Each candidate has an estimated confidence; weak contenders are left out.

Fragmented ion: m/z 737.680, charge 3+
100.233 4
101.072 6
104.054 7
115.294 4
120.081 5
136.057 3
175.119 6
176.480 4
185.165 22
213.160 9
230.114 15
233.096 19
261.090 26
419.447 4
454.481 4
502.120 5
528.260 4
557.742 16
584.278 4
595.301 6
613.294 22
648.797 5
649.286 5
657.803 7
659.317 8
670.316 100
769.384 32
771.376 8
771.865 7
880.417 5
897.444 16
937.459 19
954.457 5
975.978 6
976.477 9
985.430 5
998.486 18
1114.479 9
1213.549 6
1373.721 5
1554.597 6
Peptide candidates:
- MELERPGGN(+0.98)EVTQVGSTSYR (confidence 0.95)
Modified residues: deamidation on N9
Molecular formula: C91H147N27O35S
Calculated monoisotopic mass: 2210.0274 Da
Matched intensity: 73%
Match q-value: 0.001
Neutral mass: 2210.018 Da
Residues the ladder does not order: M1-E2, L3-R5, P6-N9, S16-Y19
Fragment assignments:
101.072	Q immonium
104.054	M immonium
175.119	y1
230.114	internal-TQ
233.096	a2
261.090	b2
557.742	b10^2
613.294	y5
648.797	b12-H2O^2
649.286	b12-NH3^2
657.803	b12^2
659.317	b5
670.316	y6
769.384	y7
880.417	y8-NH3
897.444	y8
975.978	y18^2
976.477	y18^2 M+1
985.430	b9
998.486	y9
1114.479	b10
1213.549	b11

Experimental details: The sample is from Macaca mulatta. Recorded for this sample: material: cerebrospinal fluid. Protein cleavage by trypsin. Fragmentation was carried out by HCD, with Q Exactive as the instrument.